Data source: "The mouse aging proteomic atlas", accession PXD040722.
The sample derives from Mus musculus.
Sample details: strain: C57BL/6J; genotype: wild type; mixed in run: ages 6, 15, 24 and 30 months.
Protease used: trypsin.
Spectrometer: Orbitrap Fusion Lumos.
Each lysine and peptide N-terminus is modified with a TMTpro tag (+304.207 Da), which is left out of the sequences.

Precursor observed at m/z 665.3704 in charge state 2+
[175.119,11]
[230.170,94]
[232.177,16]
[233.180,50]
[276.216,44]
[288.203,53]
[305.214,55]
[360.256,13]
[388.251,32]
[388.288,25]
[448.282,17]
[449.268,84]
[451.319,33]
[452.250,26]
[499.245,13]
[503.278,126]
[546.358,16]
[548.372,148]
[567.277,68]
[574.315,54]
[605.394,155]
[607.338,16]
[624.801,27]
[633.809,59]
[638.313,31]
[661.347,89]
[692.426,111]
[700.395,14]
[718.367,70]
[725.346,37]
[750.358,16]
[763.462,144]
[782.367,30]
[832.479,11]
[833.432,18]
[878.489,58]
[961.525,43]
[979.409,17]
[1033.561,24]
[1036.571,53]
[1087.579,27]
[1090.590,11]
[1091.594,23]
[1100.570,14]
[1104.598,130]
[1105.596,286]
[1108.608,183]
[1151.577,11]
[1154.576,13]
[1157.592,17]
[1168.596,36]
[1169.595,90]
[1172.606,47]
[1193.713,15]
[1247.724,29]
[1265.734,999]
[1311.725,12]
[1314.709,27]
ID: M[+15.9949]DASGPK (prob. 99%)
Calculated mass: 1328.7255 Da
Error: +0.5 ppm
Matched intensity: 31%
Bonds covered: 6 of 6
Cleavage: one end was not made by the enzyme
Peak labels:
[175.119,11] "n/a"
[230.170,94] "n/a"
[232.177,16] "n/a"
[233.180,50] "n/a"
[276.216,44] "n/a"
[288.203,53] "n/a"
[305.214,55] "cleaved tag"
[360.256,13] "n/a"
[388.251,32] "n/a"
[388.288,25] "n/a"
[448.282,17] "n/a"
[449.268,84] "n/a"
[451.319,33] "y(1)"
[452.250,26] "b(1)"
[499.245,13] "n/a"
[503.278,126] "b(2)-CH4SO"
[546.358,16] "n/a"
[548.372,148] "y(2)"
[567.277,68] "b(2)"
[574.315,54] "b(3)-CH4SO"
[605.394,155] "y(3)"
[607.338,16] "n/a"
[624.801,27] "n/a"
[633.809,59] "n/a"
[638.313,31] "b(3)"
[661.347,89] "b(4)-CH4SO"
[692.426,111] "y(4)"
[700.395,14] "n/a"
[718.367,70] "b(5)-CH4SO"
[725.346,37] "b(4)"
[750.358,16] "n/a"
[763.462,144] "y(5)"
[782.367,30] "b(5)"
[832.479,11] "n/a"
[833.432,18] "n/a"
[878.489,58] "y(6)"
[961.525,43] "n/a"
[979.409,17] "n/a"
[1033.561,24] "n/a"
[1036.571,53] "n/a"
[1087.579,27] "n/a"
[1090.590,11] "n/a"
[1091.594,23] "n/a"
[1100.570,14] "n/a"
[1104.598,130] "n/a"
[1105.596,286] "n/a"
[1108.608,183] "n/a"
[1151.577,11] "n/a"
[1154.576,13] "n/a"
[1157.592,17] "n/a"
[1168.596,36] "n/a"
[1169.595,90] "n/a"
[1172.606,47] "n/a"
[1193.713,15] "n/a"
[1247.724,29] "n/a"
[1265.734,999] "n/a"
[1311.725,12] "n/a"
[1314.709,27] "n/a"